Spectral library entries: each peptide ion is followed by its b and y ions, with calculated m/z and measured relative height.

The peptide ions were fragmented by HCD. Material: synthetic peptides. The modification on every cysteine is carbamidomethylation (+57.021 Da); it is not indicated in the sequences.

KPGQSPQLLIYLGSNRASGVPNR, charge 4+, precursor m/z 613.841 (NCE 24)
1225.694,1 b11 / 1062.631,4 b10 / 949.547,8 b9 / 865.489,2 y16^2 / 836.462,7 b8
808.947,6 y15^2 / 752.405,31 y14^2 / 723.378,4 b7 / 695.863,64 y13^2 / 669.893,3 b12^2
614.331,100 y12^2 / 613.351,17 b11^2 / 557.789,78 y11^2 / 531.819,9 b10^2 / 529.279,6 y10^2
501.939,3 y14^3 / 498.267,1 b5 / 485.762,2 y9^2 / 475.277,9 b9^2 / 464.244,4 y13^3
418.735,5 b8^2 / 411.235,2 b4 / 386.215,3 y3 / 362.193,2 b7^2

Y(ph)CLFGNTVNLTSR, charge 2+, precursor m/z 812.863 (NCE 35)
1221.659,39 y11 / 1108.575,83 y10 / 961.506,100 y9 / 904.485,17 y8 / 790.442,18 y7
689.394,14 y6 / 590.326,26 y5 / 517.152,19 b3 / 476.283,5 y4 / 404.068,71 b2
363.199,13 y3 / 262.151,8 y2 / 175.119,30 y1

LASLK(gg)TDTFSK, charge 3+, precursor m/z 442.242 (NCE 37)
1053.557,2 y8 / 940.473,21 y7 / 698.336,98 y6 / 606.317,1 y10^2 / 597.288,42 y5
527.282,5 y8^2 / 482.261,60 y4 / 470.740,8 y7^2 / 385.245,1 b4 / 381.213,43 y3
272.160,17 b3 / 234.145,100 y2 / 185.128,55 b2 / 147.113,38 y1

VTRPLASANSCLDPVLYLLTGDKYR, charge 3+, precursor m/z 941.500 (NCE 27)
1552.837,20 y13 / 1437.810,50 y12 / 1385.684,90 b13 / 1270.657,20 b12 / 1241.689,40 y10
1157.573,30 b11 / 1128.605,80 y9 / 997.543,10 b10 / 986.022,10 b18^2 / 965.541,50 y8
929.480,20 b17^2 / 910.510,20 b9 / 852.457,80 y7 / 847.948,20 b16^2 / 791.406,30 b15^2
776.922,10 y13^2 / 741.872,20 b14^2 / 739.373,70 y6 / 719.409,100 y12^2 / 693.346,30 b13^2
638.326,40 y5 / 621.348,20 y10^2 / 564.806,10 y9^2 / 499.275,10 b10^2 / 466.277,30 y3
357.224,20 b3 / 175.119,20 y1

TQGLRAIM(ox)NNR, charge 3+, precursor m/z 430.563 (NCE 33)
734.361,4 y6 / 663.324,2 y5 / 594.817,21 y10^2 / 550.240,10 y4 / 530.788,100 y9^2
502.277,6 y8^2 / 445.735,4 y7^2 / 403.205,17 y3 / 289.162,4 y2 / 230.114,17 b2
175.119,19 y1

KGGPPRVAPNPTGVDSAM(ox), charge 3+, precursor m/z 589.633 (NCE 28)
974.553,5 b10 / 801.423,32 b17^2 / 765.905,22 b16^2 / 763.457,3 b8 / 722.389,24 b15^2
664.875,19 b14^2 / 615.341,16 b13^2 / 586.830,9 b12^2 / 536.307,2 b11^2 / 487.780,9 b10^2
439.149,3 y4 / 382.232,1 b8^2 / 324.122,5 y3 / 237.090,19 y2 / 166.053,100 y1

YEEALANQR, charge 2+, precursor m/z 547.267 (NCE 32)
930.464,24 y8 / 801.421,100 y7 / 672.379,48 y6 / 601.342,41 y5 / 493.193,6 b4
488.258,51 y4 / 422.156,14 b3 / 417.220,16 y3 / 303.178,4 y2 / 301.174,1 y5^2
293.113,45 b2 / 175.119,5 y1

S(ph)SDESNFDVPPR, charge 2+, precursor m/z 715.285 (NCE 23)
1060.506,7 y9 / 962.278,4 b8 / 931.463,13 y8 / 844.431,7 y7 / 730.388,5 y6
583.320,9 y5 / 499.107,3 b4 / 468.293,6 y4 / 369.224,100 y3 / 272.172,4 y2
175.119,4 y1